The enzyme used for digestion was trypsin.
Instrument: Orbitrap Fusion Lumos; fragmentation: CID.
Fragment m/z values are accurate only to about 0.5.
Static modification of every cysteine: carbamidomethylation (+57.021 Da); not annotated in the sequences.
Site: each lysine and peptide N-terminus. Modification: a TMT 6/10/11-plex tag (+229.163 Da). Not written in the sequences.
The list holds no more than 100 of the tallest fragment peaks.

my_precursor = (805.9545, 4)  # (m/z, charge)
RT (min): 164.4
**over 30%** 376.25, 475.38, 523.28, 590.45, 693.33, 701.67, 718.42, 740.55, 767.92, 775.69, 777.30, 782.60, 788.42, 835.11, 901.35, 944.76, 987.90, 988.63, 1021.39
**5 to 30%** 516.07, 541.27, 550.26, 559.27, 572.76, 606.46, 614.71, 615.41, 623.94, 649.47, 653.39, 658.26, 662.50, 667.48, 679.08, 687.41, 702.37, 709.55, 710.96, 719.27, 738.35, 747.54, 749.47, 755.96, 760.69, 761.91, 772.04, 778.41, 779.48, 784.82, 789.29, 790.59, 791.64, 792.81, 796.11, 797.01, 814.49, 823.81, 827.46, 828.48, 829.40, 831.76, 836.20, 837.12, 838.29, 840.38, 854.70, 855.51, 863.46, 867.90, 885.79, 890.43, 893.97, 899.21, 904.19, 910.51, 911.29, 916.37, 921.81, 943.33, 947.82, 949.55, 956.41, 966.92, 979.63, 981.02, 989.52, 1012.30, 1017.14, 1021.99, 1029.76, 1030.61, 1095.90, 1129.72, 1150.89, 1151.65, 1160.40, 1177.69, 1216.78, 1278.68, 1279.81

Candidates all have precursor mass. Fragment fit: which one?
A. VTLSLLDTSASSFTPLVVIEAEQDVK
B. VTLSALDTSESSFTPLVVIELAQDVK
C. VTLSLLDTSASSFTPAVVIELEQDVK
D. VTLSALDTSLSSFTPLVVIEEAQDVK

B, sequence VTLSALDTSESSFTPLVVIELAQDVK. Ion types: b and y; matched: 7 for A, 16 for B, 6 for C and 12 for D.

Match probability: 0.99
Fragment matches: 376.25 is y_1 | 775.69 is b_13-H2O++ | 901.35 is y_14++ | 944.76 is y_15++ | 987.90 is y_16++ | 475.38 is y_2 | 835.11 is b_14++ | 590.45 is y_3 | 718.42 is y_4 | 777.30 is y_12++ | 827.46 is y_13++ | 1160.40 is b_20++ | 719.27 is y_4 iso1 | 1216.78 is b_21++ | 814.49 is b_6